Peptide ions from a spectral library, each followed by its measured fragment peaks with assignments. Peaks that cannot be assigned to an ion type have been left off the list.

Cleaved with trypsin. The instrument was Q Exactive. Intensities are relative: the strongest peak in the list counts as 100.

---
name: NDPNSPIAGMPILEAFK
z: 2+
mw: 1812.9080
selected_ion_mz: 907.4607
mzs: [129.103, 147.113, 183.149, 184.108, 202.082, 211.144, 212.103, 230.077, 242.150, 282.180, 294.181, 299.135, 309.118, 310.101, 324.229, 327.130, 339.201, 365.216, 424.146, 453.271, 470.243, 494.262, 509.269, 510.195, 511.182, 524.306, 528.205, 580.310, 607.345, 643.863, 671.372, 678.374, 792.926, 817.482, 948.526, 1005.543, 1076.582, 1189.663, 1286.717, 1373.755]
intensities: [8, 12, 20, 5, 12, 10, 64, 12, 5, 5, 11, 76, 4, 4, 8, 17, 4, 17, 4, 10, 12, 14, 4, 4, 4, 17, 17, 5, 22, 5, 4, 12, 10, 67, 16, 55, 51, 18, 100, 16]
ion: ["y1-H2O", "y1", "internal PI-CO", "internal PN-CO", "a2", "internal PI", "internal PN", "b2", "internal IAG", "internal PIA", "y2", "a3", "b3-H2O", "b3-NH3", "internal PIL", "b3", "internal PIAG", "y3", "b4-NH3", "internal PILE", "internal PIAGM", "y4", "internal PNSPI", "b5-H2O", "b5-NH3", "internal PILEA", "b5", "internal PNSPIA", "y5", "y12²⁺", "internal PILEAF", "y13-H2O²⁺", "y15²⁺", "y7", "y8", "y9", "y10", "y11", "y12", "y13"]
P(correct): 99%

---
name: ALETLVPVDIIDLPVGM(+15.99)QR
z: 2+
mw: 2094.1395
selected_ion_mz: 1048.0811
mzs: [157.133, 169.134, 185.128, 187.144, 197.128, 199.181, 213.087, 215.139, 227.176, 231.097, 243.134, 312.155, 314.171, 314.208, 326.171, 344.180, 367.235, 397.206, 415.217, 425.239, 500.308, 507.234, 510.292, 528.303, 599.376, 609.360, 627.368, 639.356, 653.350, 703.354, 752.441, 816.438, 867.470, 931.469, 980.554, 1044.560, 1093.630, 1157.636, 1208.667, 1272.664, 1404.784, 1468.781, 1567.852]
intensities: [11, 4, 14, 4, 5, 5, 10, 10, 7, 5, 7, 15, 10, 6, 19, 11, 6, 33, 23, 15, 15, 5, 35, 21, 5, 12, 9, 15, 8, 25, 36, 30, 7, 11, 4, 7, 9, 7, 5, 5, 100, 90, 9]
ion: ["a2", "internal VP-CO", "b2", "internal TL-CO", "internal VP", "internal II-CO", "internal ET-H2O", "internal TL", "internal II", "internal ET", "internal LE", "internal PVD", "b3", "internal TLV", "internal DLP", "internal LET", "internal LPVG", "b4-H2O", "b4", "internal PVDI", "a5", "y4", "b5-H2O", "b5", "a6", "b6-H2O", "b6", "y6-CH4SO", "internal PVDIID", "y6", "y7-CH4SO", "y7", "y8-CH4SO", "y8", "y9-CH4SO", "y9", "y10-CH4SO", "y10", "y11-CH4SO", "y11", "y13-CH4SO", "y13", "y14"]
P(correct): 99%

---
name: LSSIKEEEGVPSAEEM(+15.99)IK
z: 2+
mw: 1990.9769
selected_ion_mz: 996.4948
mzs: [147.113, 173.129, 183.113, 201.123, 242.186, 260.197, 270.145, 288.155, 343.233, 373.245, 383.229, 385.172, 401.240, 407.231, 472.276, 516.228, 529.333, 536.274, 640.363, 658.378, 661.245, 665.317, 736.353, 787.416, 796.374, 856.438, 902.429, 916.465, 920.437, 964.495, 973.486, 1012.527, 1019.516, 1044.549, 1072.552, 1076.528, 1141.566, 1205.572, 1334.607, 1463.650, 1591.764]
intensities: [6, 7, 7, 7, 5, 8, 50, 15, 7, 14, 20, 11, 6, 14, 7, 8, 5, 13, 13, 20, 10, 6, 5, 12, 10, 66, 8, 13, 100, 20, 6, 15, 6, 5, 41, 20, 12, 12, 13, 16, 10]
ion: ["y1", "a2", "b2-H2O", "b2", "y2-H2O", "y2", "b3-H2O", "b3", "y3-CH4SO", "a4", "b4-H2O", "internal PSAE", "b4", "y3", "y4-CH4SO", "internal KEEE", "b5", "y4", "b6-H2O", "b6", "internal PSAEEM(+15.99)", "y5", "y6", "b7", "y14²⁺", "y8-CH4SO", "y8-H2O", "b8", "y8", "p-CH4SO²⁺", "b9", "y10-CH4SO", "y9", "a10", "b10", "y10", "y11-CH4SO", "y11", "y12", "y13", "y14"]
P(correct): 99%

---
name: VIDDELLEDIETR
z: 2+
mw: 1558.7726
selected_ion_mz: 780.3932
mzs: [175.119, 185.165, 199.180, 201.123, 213.160, 215.139, 227.175, 229.117, 231.061, 243.134, 245.076, 276.167, 328.187, 358.161, 360.104, 405.209, 443.211, 473.188, 518.293, 572.257, 633.319, 762.363, 875.447, 988.531, 1232.603, 1347.626]
intensities: [43, 100, 9, 12, 32, 11, 10, 12, 11, 10, 12, 33, 10, 15, 34, 11, 7, 30, 40, 17, 33, 72, 73, 46, 26, 94]
ion: ["y1", "a2", "internal LL-CO", "internal ID-CO", "b2", "internal EL-CO", "internal LL", "internal ID", "internal DD", "internal EL", "internal DE", "y2", "b3", "internal DEL", "internal DDE", "y3", "b4", "internal IDDE", "y4", "b5", "y5", "y6", "y7", "y8", "y10", "y11"]
P(correct): 99%

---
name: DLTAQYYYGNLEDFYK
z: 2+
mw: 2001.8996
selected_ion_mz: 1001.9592
mzs: [147.113, 173.092, 197.129, 200.103, 201.124, 215.139, 228.135, 229.118, 301.151, 310.176, 312.155, 330.166, 383.193, 401.203, 457.247, 572.269, 701.314, 814.399, 985.459, 1148.527, 1311.597, 1474.647, 1475.658, 1585.691]
intensities: [20, 35, 14, 27, 100, 17, 20, 61, 34, 24, 85, 49, 59, 17, 34, 47, 31, 20, 60, 52, 70, 46, 52, 20]
ion: ["y1", "internal TA", "internal LT-H2O", "internal AQ", "a2", "internal LT", "internal NL", "b2", "internal TAQ", "y2", "b3-H2O", "b3", "b4-H2O", "b4", "y3", "y4", "y5", "y6", "y8", "y9", "y10", "y11", "y11 13C", "y12-NH3"]
P(correct): 99%